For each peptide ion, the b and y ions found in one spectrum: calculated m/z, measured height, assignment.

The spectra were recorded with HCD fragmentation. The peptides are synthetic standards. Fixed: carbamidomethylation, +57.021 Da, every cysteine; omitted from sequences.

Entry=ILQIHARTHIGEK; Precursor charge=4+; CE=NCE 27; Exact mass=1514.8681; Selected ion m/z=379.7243
m/z, rel_int (%), annotation
147.113, 18, y1
227.175, 6, b2
333.177, 15, y3
350.193, 11, y9^3
355.234, 2, b3
387.888, 10, y10^3
420.738, 3, y7^2
430.574, 8, y11^3
446.261, 12, y4
456.257, 43, y8^2
457.261, 12, b12^3
468.269, 76, y12^3
524.786, 68, y9^2
535.815, 3, b9^2
581.328, 100, y10^2
583.320, 3, y5
645.357, 38, y11^2
684.367, 2, y6
911.506, 4, y8
END

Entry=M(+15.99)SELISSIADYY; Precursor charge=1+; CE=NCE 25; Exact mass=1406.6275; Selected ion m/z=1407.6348
m/z, rel_int (%), annotation
235.075, 13, b2
345.145, 4, y2
364.117, 27, b3
460.171, 4, y3
477.201, 90, b4
531.209, 8, y4
590.285, 100, b5
644.293, 6, y5
677.317, 47, b6
731.325, 7, y6
764.349, 36, b7
818.357, 17, y7
877.434, 33, b8
931.441, 14, y8
948.471, 38, b9
1044.525, 7, y9
1063.498, 67, b10
1226.561, 53, b11
END

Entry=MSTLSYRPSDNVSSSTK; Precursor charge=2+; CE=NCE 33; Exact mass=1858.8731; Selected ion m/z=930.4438
m/z, rel_int (%), annotation
147.113, 72, y1
219.080, 17, b2
248.160, 87, y2
320.127, 32, b3
335.193, 79, y3
422.225, 76, y4
433.212, 10, b4
509.257, 100, y5
520.244, 6, b5
589.294, 3, y11^2
608.325, 15, y6
626.785, 18, b11^2
670.826, 7, y12^2
676.319, 16, b12^2
683.307, 3, b6
714.342, 11, y13^2
719.835, 7, b13^2
722.368, 54, y7
770.884, 15, y14^2
821.408, 27, y15^2
837.395, 4, y8
839.408, 67, b7
857.391, 5, b16^2
864.924, 24, y16^2
924.427, 3, y9
936.461, 2, b8
1021.480, 55, y10
1023.493, 10, b9
1138.520, 78, b10
1177.581, 12, y11
1252.563, 36, b11
1340.644, 10, y12
1351.631, 38, b12
1427.676, 26, y13
1438.663, 26, b13
1525.695, 23, b14
1540.760, 6, y14
1612.727, 20, b15
1641.808, 5, y15
1713.775, 13, b16
END

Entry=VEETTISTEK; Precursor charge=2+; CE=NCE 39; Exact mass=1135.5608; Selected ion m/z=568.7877
m/z, rel_int (%), annotation
147.113, 100, y1
229.118, 82, b2
276.155, 24, y2
358.161, 6, b3
377.203, 36, y3
464.235, 99, y4
577.319, 35, y5
678.367, 29, y6
779.415, 26, y7
908.457, 34, y8
1037.500, 18, y9
END

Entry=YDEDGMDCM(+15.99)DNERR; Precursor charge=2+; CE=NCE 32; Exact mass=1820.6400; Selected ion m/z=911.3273
m/z, rel_int (%), annotation
175.119, 30, y1
279.098, 15, b2
331.220, 26, y2
408.140, 3, b3
498.703, 48, y7^2
523.167, 8, b4
574.306, 43, y4
580.189, 3, b5
650.247, 100, y10^2
689.333, 2, y5
707.761, 12, y11^2
711.229, 3, b6
772.282, 54, y12^2
826.256, 19, b7
996.399, 7, y7
1248.349, 3, b10
END

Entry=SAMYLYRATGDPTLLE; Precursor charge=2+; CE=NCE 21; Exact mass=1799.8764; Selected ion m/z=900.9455
m/z, rel_int (%), annotation
148.060, 9, y1
159.076, 2, b2
261.145, 76, y2
290.117, 9, b3
374.229, 14, y3
453.180, 9, b4
566.264, 14, b5
572.329, 78, y5
615.285, 3, b11^2
663.811, 4, b12^2
687.356, 11, y6
714.335, 45, b13^2
729.328, 3, b6
744.377, 23, y7
756.391, 4, y13^2
770.877, 100, b14^2
821.911, 3, y14^2
827.419, 90, b15^2
845.425, 11, y8
885.429, 20, b7
916.462, 11, y9
956.466, 20, b8
1057.514, 52, b9
1072.563, 11, y10
1114.535, 19, b10
1229.562, 96, b11
1235.627, 20, y11
1348.711, 11, y12
1427.662, 31, b13
1511.774, 5, y13
1540.746, 54, b14
END

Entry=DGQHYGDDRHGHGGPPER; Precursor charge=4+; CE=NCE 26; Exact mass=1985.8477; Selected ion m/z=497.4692
m/z, rel_int (%), annotation
173.056, 2, b2
175.119, 5, y1
249.637, 14, y4^2
278.148, 1, y5^2
301.114, 1, b3
301.122, 1, b5^2
306.659, 2, y6^2
367.188, 8, y10^3
375.188, 2, y7^2
401.214, 12, y3
403.699, 2, y8^2
405.531, 100, y11^3
438.173, 5, b4
459.189, 11, b12^3
462.880, 6, y13^3
472.228, 2, y9^2
478.196, 7, b13^3
497.203, 19, b14^3
517.235, 13, y14^3
522.710, 1, b9^2
529.554, 2, b15^3
550.279, 1, y10^2
555.289, 6, y5
562.921, 34, y15^3
591.240, 1, b10^2
601.237, 3, b5
604.919, 4, b17^3
605.607, 3, y16^3
607.792, 1, y11^2
612.310, 18, y6
619.750, 3, b11^2
624.614, 1, y17^3
658.258, 3, b6
688.280, 7, b12^2
693.817, 3, y13^2
716.790, 1, b13^2
745.301, 9, b14^2
773.285, 28, b7
775.348, 3, y14^2
888.312, 1, b8
END

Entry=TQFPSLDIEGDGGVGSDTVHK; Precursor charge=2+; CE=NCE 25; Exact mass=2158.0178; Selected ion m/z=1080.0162
m/z, rel_int (%), annotation
230.114, 34, b2
284.172, 7, y2
377.182, 19, b3
484.288, 8, y4
674.351, 5, b6
743.368, 14, y7
789.378, 4, b7
891.929, 100, y18^2
899.458, 5, y9
902.462, 4, b8
956.480, 36, y10
965.463, 71, y19^2
1031.504, 4, b9
1071.506, 43, y11
1128.528, 21, y12
1203.553, 9, b11
1257.571, 19, y13
1370.655, 17, y14
1485.682, 17, y15
1685.798, 6, y17
1782.850, 30, y18
1929.919, 4, y19
END

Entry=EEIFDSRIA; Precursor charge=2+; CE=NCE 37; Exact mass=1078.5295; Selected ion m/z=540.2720
m/z, rel_int (%), annotation
203.139, 2, y2
259.092, 37, b2
354.687, 1, y6^2
359.240, 3, y3
372.177, 1, b3
411.229, 1, y7^2
446.272, 100, y4
561.299, 51, y5
708.367, 55, y6
821.452, 20, y7
877.405, 1, b7
950.494, 1, y8
END